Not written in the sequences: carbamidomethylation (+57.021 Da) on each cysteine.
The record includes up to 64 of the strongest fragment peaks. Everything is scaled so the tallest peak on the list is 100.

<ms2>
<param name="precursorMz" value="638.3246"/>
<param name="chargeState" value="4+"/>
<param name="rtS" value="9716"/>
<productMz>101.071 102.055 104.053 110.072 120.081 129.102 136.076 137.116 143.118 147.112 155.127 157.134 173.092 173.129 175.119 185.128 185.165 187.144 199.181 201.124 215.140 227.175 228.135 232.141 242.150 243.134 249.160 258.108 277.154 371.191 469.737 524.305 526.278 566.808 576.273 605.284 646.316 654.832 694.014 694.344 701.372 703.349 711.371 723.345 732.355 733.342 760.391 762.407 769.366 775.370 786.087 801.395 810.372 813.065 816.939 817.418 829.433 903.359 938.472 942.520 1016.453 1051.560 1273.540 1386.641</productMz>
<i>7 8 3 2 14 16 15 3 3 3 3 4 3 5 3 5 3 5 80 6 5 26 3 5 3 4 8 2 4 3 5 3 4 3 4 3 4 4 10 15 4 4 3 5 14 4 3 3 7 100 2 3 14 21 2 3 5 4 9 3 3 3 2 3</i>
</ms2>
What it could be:
* LIEDGRGCEVIQEIKSFSQEGR (confidence 0.99)
Molecular formula: C107H176N32O38S | Monoisotopic mass: 2549.2544 Da | Precursor mass error: +5.8 ppm | Intensity explained: 71% | Cleavages seen: 13 of 21 | Protein match: RNA-binding protein RO60 (RO60, P10155) | Residues: 64-85 | Residues whose order the peaks leave open: G5-V10, Q12-E13, S18-E20
Annotated peaks:
ion	m/z
imm Q	101.071
imm E	102.055
imm F	120.081
y1	175.119
a2	199.181
int(IE-CO)	215.140
b2	227.175
y2	232.141
int(IQ)	242.150
int(IE)	243.134
int(QE)	258.108
int(IQE)	371.191
y8²⁺	469.737
y9²⁺	526.278
y5	576.273
y11-NH3²⁺	646.316
y11²⁺	654.832
y18³⁺	694.014
y18³⁺ iso1	694.344
y12²⁺	711.371
y6	723.345
y19³⁺	732.355
y20³⁺	775.370
y7	810.372
y21³⁺	813.065
y8	938.472
y9	1051.560

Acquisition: Origin (species): Homo sapiens. Sample details: material: breast tumour tissue (FFPE) spiked with super-SILAC mix. Proteins were digested with trypsin. Dissociation method: HCD.